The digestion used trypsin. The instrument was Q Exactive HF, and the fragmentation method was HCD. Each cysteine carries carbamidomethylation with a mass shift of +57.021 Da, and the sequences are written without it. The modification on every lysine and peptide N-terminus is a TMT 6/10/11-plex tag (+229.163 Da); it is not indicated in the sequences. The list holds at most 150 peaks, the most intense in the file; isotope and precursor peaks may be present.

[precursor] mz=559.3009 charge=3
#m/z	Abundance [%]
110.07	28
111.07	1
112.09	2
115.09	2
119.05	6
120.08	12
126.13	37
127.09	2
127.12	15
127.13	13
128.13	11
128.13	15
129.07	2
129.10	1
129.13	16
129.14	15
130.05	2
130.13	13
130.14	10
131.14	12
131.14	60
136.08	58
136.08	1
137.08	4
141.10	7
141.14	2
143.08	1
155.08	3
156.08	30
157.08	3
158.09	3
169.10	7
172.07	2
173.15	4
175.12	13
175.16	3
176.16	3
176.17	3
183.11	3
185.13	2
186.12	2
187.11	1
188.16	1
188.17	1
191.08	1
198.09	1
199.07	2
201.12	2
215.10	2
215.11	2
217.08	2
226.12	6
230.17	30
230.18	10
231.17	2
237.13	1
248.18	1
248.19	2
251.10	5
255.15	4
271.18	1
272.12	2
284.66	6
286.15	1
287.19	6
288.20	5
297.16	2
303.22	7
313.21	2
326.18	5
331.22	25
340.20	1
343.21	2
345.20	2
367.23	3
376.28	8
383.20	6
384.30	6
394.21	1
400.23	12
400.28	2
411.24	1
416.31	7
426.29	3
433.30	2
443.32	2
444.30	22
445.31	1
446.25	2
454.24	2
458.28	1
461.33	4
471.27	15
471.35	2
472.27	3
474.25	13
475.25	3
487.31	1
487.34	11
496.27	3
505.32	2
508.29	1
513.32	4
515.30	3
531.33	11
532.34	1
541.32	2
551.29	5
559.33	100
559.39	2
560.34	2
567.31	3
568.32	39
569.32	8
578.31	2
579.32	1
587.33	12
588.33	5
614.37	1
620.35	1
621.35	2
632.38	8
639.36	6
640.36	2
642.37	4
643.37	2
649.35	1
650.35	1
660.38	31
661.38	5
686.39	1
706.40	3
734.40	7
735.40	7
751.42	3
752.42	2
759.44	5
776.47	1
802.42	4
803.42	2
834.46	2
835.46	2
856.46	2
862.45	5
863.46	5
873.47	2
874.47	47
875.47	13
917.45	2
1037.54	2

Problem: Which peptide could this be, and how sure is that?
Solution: TLSEVDYAPAGPAR
Confidence: 0.99

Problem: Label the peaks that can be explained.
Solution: 112.09 = imm(R-NH3) | 126.13 = reporter | 127.09 = GP-CO internal | 127.12 = reporter | 127.13 = reporter | 128.13 = reporter | 128.13 = reporter | 129.07 = AG internal | 129.13 = reporter | 129.14 = reporter | 130.13 = reporter | 130.14 = reporter | 131.14 = reporter | 131.14 = reporter | 136.08 = imm(Y) | 137.08 = imm(Y) isotope | 141.10 = AP-CO internal | 155.08 = GP internal | 158.09 = y1-NH3 | 169.10 = AP internal | 175.12 = y1 | 183.11 = LS-H2O internal | 187.11 = VD-CO internal | 199.07 = SE-H2O internal | 201.12 = LS internal | 215.10 = VD internal | 217.08 = SE internal | 226.12 = PAG internal | 230.17 = whole tag | 231.17 = whole tag isotope | 284.66 = y6 2+ | 297.16 = APAG internal | 303.22 = a1 | 326.18 = y3-NH3 | 331.22 = b1 | 343.21 = y3 | 383.20 = y4-NH3 | 394.21 = PAGPA internal | 400.23 = y4 | 416.31 = a2 | 426.29 = b2-H2O | 444.30 = b2 | 445.31 = b2 isotope | 454.24 = y5-NH3 | 471.27 = y5 | 472.27 = y5 isotope | 513.32 = b3-H2O | 531.33 = b3 | 532.34 = b3 isotope | 551.29 = y6-NH3 | 568.32 = y6 | 569.32 = y6 isotope | 632.38 = a4 | 639.36 = y7 | 640.36 = y7 isotope | 642.37 = b4-H2O | 643.37 = b4-H2O isotope | 660.38 = b4 | 661.38 = b4 isotope | 759.44 = b5 | 802.42 = y8 | 803.42 = y8 isotope | 856.46 = b6-H2O | 874.47 = b6 | 875.47 = b6 isotope | 917.45 = y9 | 1037.54 = b7

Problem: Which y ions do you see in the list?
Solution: y1, y3, y4, y5, y6, y7, y8 and y9.

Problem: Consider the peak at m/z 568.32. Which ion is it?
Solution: The signal at m/z 568.32 corresponds to y6, namely the last 6 residues (PAGPAR), charge 1+.